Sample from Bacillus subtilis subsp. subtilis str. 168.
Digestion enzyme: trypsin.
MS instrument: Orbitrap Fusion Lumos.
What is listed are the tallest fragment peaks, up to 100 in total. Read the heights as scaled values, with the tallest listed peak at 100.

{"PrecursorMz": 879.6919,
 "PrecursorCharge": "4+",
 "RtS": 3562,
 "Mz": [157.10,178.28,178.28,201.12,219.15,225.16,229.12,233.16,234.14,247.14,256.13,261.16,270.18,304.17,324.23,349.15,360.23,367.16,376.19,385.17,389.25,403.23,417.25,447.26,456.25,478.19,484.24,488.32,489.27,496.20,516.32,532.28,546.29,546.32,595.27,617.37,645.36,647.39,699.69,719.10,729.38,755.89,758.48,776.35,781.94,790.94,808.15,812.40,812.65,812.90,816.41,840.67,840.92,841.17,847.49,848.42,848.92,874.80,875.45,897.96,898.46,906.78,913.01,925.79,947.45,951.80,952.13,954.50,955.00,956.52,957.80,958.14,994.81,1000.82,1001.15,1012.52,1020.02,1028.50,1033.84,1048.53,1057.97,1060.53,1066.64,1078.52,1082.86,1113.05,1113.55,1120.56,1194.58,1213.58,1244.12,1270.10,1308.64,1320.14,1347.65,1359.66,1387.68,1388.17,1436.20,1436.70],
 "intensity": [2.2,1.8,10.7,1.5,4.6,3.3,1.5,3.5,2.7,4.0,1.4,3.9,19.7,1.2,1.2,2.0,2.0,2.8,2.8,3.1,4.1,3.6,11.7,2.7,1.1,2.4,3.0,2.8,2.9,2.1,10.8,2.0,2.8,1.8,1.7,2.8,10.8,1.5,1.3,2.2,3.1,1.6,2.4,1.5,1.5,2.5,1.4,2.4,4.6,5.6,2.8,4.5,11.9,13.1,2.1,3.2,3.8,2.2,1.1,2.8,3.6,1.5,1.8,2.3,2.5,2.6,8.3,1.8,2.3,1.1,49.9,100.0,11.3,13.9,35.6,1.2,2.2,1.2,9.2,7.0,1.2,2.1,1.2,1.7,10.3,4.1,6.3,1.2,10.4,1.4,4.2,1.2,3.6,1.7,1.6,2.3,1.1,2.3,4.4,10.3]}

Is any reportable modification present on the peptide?
The answer is no.

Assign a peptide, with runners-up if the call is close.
{"GVIFVEPGTEVYEGMIVGEHNRDNDLVVNVSK": "99%"}

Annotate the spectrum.
1001.15 -> y27³⁺ M+1 | 270.18 -> b3 | 1000.82 -> y27³⁺ | 841.17 -> y30⁴⁺ M+2 | 840.92 -> y30⁴⁺ M+1 | 417.25 -> b4 | 516.32 -> b5 | 645.36 -> b6 | 1194.58 -> y21²⁺ | 1082.86 -> y29³⁺ | 1033.84 -> y28³⁺ | 1048.53 -> y19²⁺ | 1113.55 -> y20²⁺ M+1 | 812.90 -> y29⁴⁺ M+2 | 812.65 -> y29⁴⁺ M+1 | 840.67 -> y30⁴⁺ | 1244.12 -> y22²⁺ | 1113.05 -> y20²⁺ | 389.25 -> a4 | 848.92 -> y15²⁺ M+1 | 898.46 -> y16²⁺ M+1 | 1308.64 -> y23²⁺ | 848.42 -> y15²⁺ | 385.17 -> internal EPGT | 484.24 -> internal PGTEV | 489.27 -> internal IFVE | 897.96 -> y16²⁺ | 376.19 -> internal FVE | 617.37 -> a6 | 488.32 -> a5 | 234.14 -> y2 | 447.26 -> y4 | 812.40 -> y29⁴⁺ | 758.48 -> y7 | 1388.17 -> y25²⁺ M+1 | 955.00 -> y17²⁺ M+1 | 1020.02 -> y18²⁺ | 157.10 -> b2 | 360.23 -> internal VIF | 546.32 -> y5 | 954.50 -> y17²⁺ | 256.13 -> internal PGT | 1120.56 -> y30³⁺ | 1387.68 -> y25²⁺